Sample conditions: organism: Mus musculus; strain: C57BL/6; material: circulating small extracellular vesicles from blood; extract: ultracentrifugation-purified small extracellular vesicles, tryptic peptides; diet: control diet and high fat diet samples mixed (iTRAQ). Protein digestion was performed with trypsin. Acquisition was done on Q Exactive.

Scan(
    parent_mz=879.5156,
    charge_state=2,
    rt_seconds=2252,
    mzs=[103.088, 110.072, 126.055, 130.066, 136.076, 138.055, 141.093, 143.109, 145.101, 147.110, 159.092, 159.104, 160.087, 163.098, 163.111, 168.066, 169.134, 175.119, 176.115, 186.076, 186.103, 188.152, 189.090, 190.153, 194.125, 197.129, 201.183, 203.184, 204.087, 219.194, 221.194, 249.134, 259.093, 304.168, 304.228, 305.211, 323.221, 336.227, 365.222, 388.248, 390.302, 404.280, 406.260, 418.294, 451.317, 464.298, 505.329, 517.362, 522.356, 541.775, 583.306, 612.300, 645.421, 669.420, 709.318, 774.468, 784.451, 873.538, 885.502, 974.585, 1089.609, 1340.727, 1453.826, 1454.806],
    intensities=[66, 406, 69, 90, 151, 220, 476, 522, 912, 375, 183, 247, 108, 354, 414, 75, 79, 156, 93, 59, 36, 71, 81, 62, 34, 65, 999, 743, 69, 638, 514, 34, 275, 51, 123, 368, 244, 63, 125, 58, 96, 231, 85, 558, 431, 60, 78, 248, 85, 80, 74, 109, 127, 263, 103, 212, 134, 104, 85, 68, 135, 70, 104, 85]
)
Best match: [iTRAQ8plex]-LVQEVTDFAK[iTRAQ8plex]
Probability: 99%
PTMs: an iTRAQ 8-plex tag on the N-terminus and an iTRAQ 8-plex tag on K10 | Calculated mass: 1757.0185 Da | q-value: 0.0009 | Residues the ladder does not order: none
Peak annotations: 451.317 = y(1)+ +K[iTRAQ8plex], 522.356 = y(2)+ +A, 669.420 = y(3)+ +F, 784.451 = y(4)+ +D, 885.502 = y(5)+ +T, 1340.727 = y(9)+, 418.294 = b(1)+ +[iTRAQ8plex]-L, 517.362 = b(2)+ +V, 645.421 = b(3)+ +Q, 774.468 = b(4)+ +E, 873.538 = b(5)+ +V, 974.585 = b(6)+ +T, 1089.609 = b(7)+ +D, 505.329 = y(2)-NH3+, 390.302 = a(1)+, 305.211 = cleaved tag